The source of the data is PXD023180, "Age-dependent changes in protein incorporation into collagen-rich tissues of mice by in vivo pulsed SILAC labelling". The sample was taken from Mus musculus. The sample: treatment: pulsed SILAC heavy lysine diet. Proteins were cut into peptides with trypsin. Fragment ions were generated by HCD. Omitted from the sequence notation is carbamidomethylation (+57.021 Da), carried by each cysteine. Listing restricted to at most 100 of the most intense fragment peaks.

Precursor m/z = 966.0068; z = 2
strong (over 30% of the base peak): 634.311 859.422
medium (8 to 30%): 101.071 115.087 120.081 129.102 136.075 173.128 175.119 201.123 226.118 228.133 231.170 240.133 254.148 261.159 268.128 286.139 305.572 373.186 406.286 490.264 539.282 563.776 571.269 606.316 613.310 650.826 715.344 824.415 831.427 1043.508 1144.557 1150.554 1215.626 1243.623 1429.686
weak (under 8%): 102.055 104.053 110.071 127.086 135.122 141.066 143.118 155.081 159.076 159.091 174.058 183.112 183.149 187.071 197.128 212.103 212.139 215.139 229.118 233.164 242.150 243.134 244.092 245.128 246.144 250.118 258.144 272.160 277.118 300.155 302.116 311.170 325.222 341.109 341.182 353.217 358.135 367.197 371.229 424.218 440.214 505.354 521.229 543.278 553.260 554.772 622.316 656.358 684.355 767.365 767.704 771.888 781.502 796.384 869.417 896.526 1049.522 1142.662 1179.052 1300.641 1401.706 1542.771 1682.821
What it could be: {"RFCGLPQPSTVGELGTVL": "99%"}
Formula: C85H139N23O26S; Calculated mass: 1929.9982 Da; Mass error: +0.4 ppm; Explained intensity: 50%; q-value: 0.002; Taxon: Mus musculus; Termini: one end was not made by the enzyme; Order taken from the database: R1-G4, P6-Q7, P8-S9, G15-T16, V17-L18
Fragment annotation: 101.071 [Q immonium]; 102.055 [E immonium]; 120.081 [F immonium]; 231.170 [y2]; 240.133 [int(TVG-H2O)]; 254.148 [int(LGT-H2O)]; 258.144 [int(TVG)]; 268.128 [int(PST-H2O)]; 272.160 [int(LGT)]; 286.139 [int(PST)]; 300.155 [int(GEL)]; 371.229 [y4-H2O]; 521.229 [b4]; 563.776 [b10-H2O^2+]; 571.269 [int(PSTVGE)]; 606.316 [a5]; 613.310 [b11-H2O^2+]; 622.316 [b11^2+]; 634.311 [b5]; 650.826 [b12^2+]; 715.344 [b13^2+]; 771.888 [b14^2+]; 831.427 [a7]; 859.422 [b7]; 1043.508 [b9]; 1144.557 [b10]; 1215.626 [a11]; 1243.623 [b11]; 1300.641 [b12]; 1429.686 [b13]; 1542.771 [b14]; 1682.821 [b16-H2O]